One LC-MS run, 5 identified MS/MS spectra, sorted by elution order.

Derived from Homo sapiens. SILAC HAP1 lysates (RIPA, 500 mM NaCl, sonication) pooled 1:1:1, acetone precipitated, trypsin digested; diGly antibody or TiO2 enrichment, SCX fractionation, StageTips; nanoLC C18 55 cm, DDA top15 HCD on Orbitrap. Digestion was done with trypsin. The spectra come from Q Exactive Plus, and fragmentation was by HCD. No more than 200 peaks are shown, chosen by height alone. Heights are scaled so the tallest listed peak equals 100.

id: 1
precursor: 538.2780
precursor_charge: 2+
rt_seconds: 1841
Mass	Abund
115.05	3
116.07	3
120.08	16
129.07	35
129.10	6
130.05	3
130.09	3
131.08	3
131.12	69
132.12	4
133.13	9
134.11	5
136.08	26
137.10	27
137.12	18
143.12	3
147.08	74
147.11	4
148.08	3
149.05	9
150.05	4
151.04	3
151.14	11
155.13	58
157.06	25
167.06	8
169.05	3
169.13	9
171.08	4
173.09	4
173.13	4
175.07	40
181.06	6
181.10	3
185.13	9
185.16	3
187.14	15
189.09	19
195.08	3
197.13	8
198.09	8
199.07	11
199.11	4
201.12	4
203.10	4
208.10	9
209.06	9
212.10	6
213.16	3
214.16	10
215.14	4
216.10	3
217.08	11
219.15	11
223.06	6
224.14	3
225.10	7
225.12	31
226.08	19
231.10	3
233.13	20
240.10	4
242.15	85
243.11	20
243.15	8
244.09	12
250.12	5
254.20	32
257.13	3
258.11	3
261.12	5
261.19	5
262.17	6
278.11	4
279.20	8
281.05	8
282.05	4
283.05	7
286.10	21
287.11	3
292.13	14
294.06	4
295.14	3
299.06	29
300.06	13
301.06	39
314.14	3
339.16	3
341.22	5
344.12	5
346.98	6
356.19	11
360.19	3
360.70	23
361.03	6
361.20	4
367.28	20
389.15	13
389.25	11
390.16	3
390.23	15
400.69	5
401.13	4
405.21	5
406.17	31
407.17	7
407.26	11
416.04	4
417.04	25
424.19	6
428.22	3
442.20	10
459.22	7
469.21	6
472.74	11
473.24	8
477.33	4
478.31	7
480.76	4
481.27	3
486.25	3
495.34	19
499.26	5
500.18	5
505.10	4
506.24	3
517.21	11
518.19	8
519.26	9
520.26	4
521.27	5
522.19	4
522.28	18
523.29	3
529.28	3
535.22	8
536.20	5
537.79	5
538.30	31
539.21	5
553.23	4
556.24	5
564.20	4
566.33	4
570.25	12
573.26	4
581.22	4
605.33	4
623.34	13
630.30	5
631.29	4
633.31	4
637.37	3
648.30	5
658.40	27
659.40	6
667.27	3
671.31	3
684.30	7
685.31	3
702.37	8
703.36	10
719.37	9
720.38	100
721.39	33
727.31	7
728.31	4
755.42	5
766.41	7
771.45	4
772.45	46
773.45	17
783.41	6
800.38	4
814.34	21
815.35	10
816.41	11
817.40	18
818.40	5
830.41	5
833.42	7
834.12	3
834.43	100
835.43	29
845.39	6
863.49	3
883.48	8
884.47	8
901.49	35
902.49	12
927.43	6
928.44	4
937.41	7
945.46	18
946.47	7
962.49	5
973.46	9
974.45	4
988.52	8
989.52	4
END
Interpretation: SSENYQIVK(+8)
Est. probability: 99%
Close rivals: -
Molecular formula: C40[13C]6H74N10[15N]2O17; Cleavages seen: 8 of 8; Source protein: Inositol 1,4,5-trisphosphate-gated calcium channel ITPR3 (ITPR3, Q14573)
Assignments:
* 136.08 = Imm-Y
* 137.12 = y1-H2O+
* 147.08 = a2+
* 148.08 = a2+ isotope
* 155.13 = y1+
* 157.06 = b2-H2O+
* 175.07 = b2+
* 254.20 = y2+
* 286.10 = b3-H2O+
* 341.22 = QIV internal
* 367.28 = y3+
* 401.13 = b4-NH3+
* 405.21 = YQI internal
* 406.17 = NYQ internal
* 477.33 = y4-H2O+
* 478.31 = y4-NH3+
* 486.25 = y8-NH3++
* 495.34 = y4+
* 519.26 = NYQI internal
* 520.26 = NYQI internal isotope
* 535.22 = ENYQ internal
* 553.23 = a5+
* 564.20 = b5-NH3+
* 581.22 = b5+
* 658.40 = y5+
* 659.40 = y5+ isotope
* 755.42 = y6-NH3+
* 772.45 = y6+
* 773.45 = y6+ isotope
* 883.48 = y7-H2O+
* 884.47 = y7-H2O+ isotope
* 901.49 = y7+
* 902.49 = y7+ isotope
* 988.52 = y8+
* 989.52 = y8+ isotope

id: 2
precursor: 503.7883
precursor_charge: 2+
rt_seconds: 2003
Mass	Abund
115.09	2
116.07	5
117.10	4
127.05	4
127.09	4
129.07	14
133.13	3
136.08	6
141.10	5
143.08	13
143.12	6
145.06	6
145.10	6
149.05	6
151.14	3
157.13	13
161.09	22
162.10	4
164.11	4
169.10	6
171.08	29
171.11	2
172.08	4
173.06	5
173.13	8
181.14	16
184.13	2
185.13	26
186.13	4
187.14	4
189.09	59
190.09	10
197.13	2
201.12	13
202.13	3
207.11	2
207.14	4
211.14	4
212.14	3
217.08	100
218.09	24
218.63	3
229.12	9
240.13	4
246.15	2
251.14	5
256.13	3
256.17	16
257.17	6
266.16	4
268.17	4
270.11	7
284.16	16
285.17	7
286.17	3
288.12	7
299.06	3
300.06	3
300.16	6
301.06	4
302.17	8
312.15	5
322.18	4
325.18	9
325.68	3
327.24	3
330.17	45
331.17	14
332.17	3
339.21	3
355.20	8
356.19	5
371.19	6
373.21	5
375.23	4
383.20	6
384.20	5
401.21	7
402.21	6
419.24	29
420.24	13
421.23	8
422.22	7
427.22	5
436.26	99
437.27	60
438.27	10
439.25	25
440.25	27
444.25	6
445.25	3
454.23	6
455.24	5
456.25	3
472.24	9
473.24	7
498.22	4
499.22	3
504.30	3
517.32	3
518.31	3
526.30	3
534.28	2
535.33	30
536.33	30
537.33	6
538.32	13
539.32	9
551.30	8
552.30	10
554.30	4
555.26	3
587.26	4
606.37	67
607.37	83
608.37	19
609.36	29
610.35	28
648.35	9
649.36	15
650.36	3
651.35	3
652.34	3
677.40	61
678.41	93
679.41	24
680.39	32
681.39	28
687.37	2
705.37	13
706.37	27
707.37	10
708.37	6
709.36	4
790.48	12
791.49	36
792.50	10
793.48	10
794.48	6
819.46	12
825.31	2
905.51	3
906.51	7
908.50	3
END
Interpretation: TDLAAVPASR(+6)
Est. probability: 99%
Close rivals: -
Molecular formula: C36[13C]6H73N13O15; Cleavages seen: 9 of 9; Source protein: Isovaleryl-CoA dehydrogenase, mitochondrial (IVD, P26440)
Assignments:
* 115.09 = AA-CO internal
* 141.10 = PA-CO internal
* 143.08 = AA internal
* 143.12 = AV-CO internal
* 157.13 = LA-CO internal
* 164.11 = y1-NH3+
* 169.10 = PA internal
* 171.11 = AV internal
* 181.14 = y1+
* 185.13 = LA internal
* 186.13 = LA internal isotope
* 189.09 = a2+
* 190.09 = a2+ isotope
* 197.13 = VP internal
* 201.12 = DL-CO internal
* 202.13 = DL-CO internal isotope
* 217.08 = b2+
* 218.09 = b2+ isotope
* 229.12 = DL internal
* 251.14 = y2-NH3+
* 256.17 = LAA internal
* 257.17 = LAA internal isotope
* 268.17 = y2+
* 300.16 = DLA internal
* 302.17 = a3+
* 312.15 = b3-H2O+
* 322.18 = y3-NH3+
* 330.17 = b3+
* 331.17 = b3+ isotope
* 332.17 = b3+ 2nd isotope
* 339.21 = y3+
* 355.20 = VPAS internal
* 371.19 = DLAA internal
* 373.21 = a4+
* 383.20 = b4-H2O+
* 401.21 = b4+
* 419.24 = y4-NH3+
* 420.24 = y4-NH3+ isotope
* 436.26 = y4+
* 437.27 = y4+ isotope
* 438.27 = y4+ 2nd isotope
* 444.25 = a5+
* 454.23 = b5-H2O+
* 472.24 = b5+
* 517.32 = y5-H2O+
* 535.33 = y5+
* 606.37 = y6+
* 677.40 = y7+
* 790.48 = y8+
* 905.51 = y9+

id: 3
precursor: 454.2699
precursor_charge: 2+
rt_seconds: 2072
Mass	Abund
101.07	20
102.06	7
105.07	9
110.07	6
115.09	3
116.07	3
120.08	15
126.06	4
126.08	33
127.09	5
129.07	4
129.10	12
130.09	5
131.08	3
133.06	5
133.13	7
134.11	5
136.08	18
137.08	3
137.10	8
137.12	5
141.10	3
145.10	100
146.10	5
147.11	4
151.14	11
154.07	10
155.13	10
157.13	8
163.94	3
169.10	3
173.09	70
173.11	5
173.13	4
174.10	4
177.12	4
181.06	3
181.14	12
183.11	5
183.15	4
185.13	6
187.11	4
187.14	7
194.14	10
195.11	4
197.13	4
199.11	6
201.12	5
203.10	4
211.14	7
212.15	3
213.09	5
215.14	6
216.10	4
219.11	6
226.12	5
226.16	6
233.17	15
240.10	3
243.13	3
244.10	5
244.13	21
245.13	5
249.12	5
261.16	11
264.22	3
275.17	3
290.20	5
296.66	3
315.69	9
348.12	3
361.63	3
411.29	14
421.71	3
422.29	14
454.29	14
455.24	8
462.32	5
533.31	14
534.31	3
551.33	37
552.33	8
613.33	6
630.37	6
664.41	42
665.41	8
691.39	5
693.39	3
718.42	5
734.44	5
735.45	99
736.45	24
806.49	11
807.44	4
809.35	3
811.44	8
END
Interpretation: TAALEQLR(+6)
Est. probability: 99%
Close rivals: -
Molecular formula: C32[13C]6H68N12O13; Cleavages seen: 6 of 7; Source protein: AT-rich interactive domain-containing protein 3B (ARID3B, Q8IVW6)
Assignments:
* 101.07 = Imm-Q
* 102.06 = Imm-E
* 145.10 = a2+
* 146.10 = a2+ isotope
* 157.13 = AL-CO internal
* 173.09 = b2+
* 174.10 = b2+ isotope
* 181.14 = y1+
* 185.13 = AL internal
* 215.14 = LE-CO internal
* 226.12 = b3-H2O+
* 243.13 = LE internal
* 244.13 = b3+
* 245.13 = b3+ isotope
* 422.29 = y3+
* 533.31 = y4-H2O+
* 534.31 = y4-H2O+ isotope
* 551.33 = y4+
* 552.33 = y4+ isotope
* 664.41 = y5+
* 665.41 = y5+ isotope
* 718.42 = y6-NH3+
* 735.45 = y6+
* 736.45 = y6+ isotope
* 806.49 = y7+

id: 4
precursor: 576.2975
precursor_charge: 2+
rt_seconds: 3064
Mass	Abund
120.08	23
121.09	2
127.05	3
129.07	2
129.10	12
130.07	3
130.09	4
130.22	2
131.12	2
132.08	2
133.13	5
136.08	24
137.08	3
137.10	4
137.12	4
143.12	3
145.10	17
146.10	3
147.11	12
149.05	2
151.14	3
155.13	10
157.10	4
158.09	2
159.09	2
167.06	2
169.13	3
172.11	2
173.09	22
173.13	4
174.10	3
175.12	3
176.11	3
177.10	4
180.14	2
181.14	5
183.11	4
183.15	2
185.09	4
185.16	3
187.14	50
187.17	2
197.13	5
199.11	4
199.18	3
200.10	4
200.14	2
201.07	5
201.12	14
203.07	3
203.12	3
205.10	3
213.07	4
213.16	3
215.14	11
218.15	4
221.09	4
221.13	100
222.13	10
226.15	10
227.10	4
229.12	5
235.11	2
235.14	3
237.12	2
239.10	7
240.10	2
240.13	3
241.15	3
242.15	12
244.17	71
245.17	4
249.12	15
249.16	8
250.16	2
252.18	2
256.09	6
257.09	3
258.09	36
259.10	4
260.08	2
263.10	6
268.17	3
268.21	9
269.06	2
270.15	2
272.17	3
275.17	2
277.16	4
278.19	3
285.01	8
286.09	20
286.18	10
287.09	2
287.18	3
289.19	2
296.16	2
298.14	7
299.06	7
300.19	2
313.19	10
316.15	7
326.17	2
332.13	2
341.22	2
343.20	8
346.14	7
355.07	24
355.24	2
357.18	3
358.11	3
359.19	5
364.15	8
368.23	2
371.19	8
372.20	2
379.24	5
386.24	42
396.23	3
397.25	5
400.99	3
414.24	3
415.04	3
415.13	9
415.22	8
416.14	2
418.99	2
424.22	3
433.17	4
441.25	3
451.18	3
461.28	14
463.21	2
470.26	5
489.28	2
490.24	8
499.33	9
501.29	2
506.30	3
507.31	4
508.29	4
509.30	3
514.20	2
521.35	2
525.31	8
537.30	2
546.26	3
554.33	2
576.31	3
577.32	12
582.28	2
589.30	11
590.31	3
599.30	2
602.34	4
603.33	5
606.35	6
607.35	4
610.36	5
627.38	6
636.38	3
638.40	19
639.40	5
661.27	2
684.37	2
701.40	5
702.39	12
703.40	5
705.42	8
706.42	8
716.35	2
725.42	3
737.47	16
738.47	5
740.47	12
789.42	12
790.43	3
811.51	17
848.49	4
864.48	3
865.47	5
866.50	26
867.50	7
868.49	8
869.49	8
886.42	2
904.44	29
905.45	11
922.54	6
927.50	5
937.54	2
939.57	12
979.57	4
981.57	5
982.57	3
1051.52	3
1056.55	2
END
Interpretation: GC[+125.0477]EVIQEIK[+8.0142]
Est. probability: 90%
Close rivals: -
Source protein: RNA-binding protein RO60 (RO60, P10155)
Assignments:
* 137.12 = y1-H2O+
* 155.13 = y1+
* 258.09 = a2+
* 259.10 = a2+ isotope
* 268.21 = y2+
* 286.09 = b2+
* 287.09 = b2+ isotope
* 379.24 = y3-H2O+
* 397.25 = y3+
* 415.13 = b3+
* 416.14 = b3+ isotope
* 507.31 = y4-H2O+
* 508.29 = y4-NH3+
* 514.20 = b4+
* 525.31 = y4+
* 638.40 = y5+
* 639.40 = y5+ isotope
* 737.47 = y6+
* 738.47 = y6+ isotope
* 848.49 = y7-H2O+
* 866.50 = y7+
* 867.50 = y7+ isotope

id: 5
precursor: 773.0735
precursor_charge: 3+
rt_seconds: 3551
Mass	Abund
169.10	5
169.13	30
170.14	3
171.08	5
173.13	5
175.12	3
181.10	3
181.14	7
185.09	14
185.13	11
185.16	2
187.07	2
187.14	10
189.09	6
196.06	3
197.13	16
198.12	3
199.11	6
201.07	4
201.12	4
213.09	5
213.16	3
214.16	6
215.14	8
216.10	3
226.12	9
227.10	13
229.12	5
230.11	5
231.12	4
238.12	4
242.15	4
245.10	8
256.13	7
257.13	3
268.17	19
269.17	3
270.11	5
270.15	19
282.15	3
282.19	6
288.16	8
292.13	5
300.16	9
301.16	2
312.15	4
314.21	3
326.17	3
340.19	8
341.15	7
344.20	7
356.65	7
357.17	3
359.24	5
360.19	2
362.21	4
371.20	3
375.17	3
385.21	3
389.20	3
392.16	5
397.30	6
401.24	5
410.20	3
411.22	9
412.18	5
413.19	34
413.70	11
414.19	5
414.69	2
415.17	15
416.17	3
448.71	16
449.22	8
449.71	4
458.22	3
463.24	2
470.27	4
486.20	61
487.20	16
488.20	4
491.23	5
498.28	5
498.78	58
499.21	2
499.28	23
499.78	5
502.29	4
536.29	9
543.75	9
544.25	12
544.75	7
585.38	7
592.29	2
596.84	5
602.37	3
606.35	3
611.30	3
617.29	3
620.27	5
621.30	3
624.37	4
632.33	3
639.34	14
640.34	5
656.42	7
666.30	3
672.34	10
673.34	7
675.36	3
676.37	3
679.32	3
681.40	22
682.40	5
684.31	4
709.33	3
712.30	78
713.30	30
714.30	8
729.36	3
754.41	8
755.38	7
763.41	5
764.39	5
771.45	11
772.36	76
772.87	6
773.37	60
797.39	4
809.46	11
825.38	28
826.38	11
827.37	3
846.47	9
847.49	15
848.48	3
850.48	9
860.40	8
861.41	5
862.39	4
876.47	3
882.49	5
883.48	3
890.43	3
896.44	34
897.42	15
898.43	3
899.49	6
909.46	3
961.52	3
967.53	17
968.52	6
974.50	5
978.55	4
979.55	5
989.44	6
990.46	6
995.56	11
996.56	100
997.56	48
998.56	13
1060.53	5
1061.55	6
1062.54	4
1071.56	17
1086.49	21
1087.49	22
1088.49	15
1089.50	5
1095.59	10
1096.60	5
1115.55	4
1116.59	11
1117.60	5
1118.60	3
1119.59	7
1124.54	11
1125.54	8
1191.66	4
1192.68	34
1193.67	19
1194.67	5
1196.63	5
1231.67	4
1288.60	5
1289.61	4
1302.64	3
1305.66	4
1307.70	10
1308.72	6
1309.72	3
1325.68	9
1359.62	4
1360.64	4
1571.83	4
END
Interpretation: STVLTPM(ox)FVETQASQGTLQTR(+6)
Est. probability: 90%
Close rivals: -
Molecular formula: C92[13C]6H163N27O35S; Cleavages seen: 14 of 20; Source protein: DNA-dependent protein kinase catalytic subunit (PRKDC, P78527)
Assignments:
* 171.08 = b2-H2O+
* 181.14 = y1+
* 189.09 = b2+
* 270.15 = b3-H2O+
* 282.19 = y2+
* 288.16 = b3+
* 401.24 = b4+
* 502.29 = b5+
* 624.37 = y5+
* 681.40 = y6+
* 682.40 = y6+ isotope
* 809.46 = y7+
* 967.53 = y9+
* 968.52 = y9+ isotope
* 974.50 = b9-H2O+
* 1095.59 = y10+
* 1096.60 = y10+ isotope
* 1196.63 = y11+
* 1325.68 = y12+
* 1571.83 = y14+